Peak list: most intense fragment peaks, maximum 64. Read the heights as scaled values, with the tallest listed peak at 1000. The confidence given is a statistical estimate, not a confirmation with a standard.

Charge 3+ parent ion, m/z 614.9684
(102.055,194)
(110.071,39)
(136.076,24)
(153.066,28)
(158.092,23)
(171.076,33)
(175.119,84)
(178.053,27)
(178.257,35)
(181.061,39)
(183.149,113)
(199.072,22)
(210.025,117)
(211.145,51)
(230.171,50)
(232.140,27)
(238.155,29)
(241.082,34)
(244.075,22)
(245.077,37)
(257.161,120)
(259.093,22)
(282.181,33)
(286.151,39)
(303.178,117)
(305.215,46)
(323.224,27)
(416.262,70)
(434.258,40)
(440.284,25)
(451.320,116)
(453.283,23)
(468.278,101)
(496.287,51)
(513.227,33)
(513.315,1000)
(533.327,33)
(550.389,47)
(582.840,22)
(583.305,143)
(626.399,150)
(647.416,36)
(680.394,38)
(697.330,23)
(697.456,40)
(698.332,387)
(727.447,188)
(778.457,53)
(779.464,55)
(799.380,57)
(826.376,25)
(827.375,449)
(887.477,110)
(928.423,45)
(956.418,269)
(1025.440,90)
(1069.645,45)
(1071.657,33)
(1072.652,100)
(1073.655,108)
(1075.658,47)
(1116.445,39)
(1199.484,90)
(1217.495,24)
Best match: [TMTpro]-YDDEEC[Carbamidomethyl]TLPIAGR, probability 0.99
Precursor mass error: +2.4 ppm
Explained intensity: 74%
Cleavages seen: 12 of 12
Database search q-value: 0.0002
Neutral mass: 1841.883 Da
Annotated peaks: imm. E at 102.055, imm. Y at 136.076, y1-NH3 at 158.092, y1 at 175.119, int LP-CO at 183.149, int LP at 211.145, y2 at 232.140, int EE-H2O at 241.082, int DE at 245.077, y5 2+ at 257.161, int EE at 259.093, int PIA at 282.181, y3-NH3 at 286.151, y3 at 303.178, whole tag at 305.215, y4 at 416.262, a1 at 440.284, b1 at 468.278, y5-NH3 at 496.287, y5 at 513.315, b2 at 583.305, y6 at 626.399, b3 at 698.332, y7 at 727.447, a4 at 799.380, b4 at 827.375, y8 at 887.477, a5 at 928.423, b5 at 956.418, b6 at 1116.445, b7-H2O at 1199.484, b7 at 1217.495

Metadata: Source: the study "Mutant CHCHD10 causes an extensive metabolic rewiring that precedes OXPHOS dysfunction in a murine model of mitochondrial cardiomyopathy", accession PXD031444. Sample from Mus musculus. Protease used: trypsin. Fragment spectra were generated by HCD and measured on Orbitrap Fusion Lumos.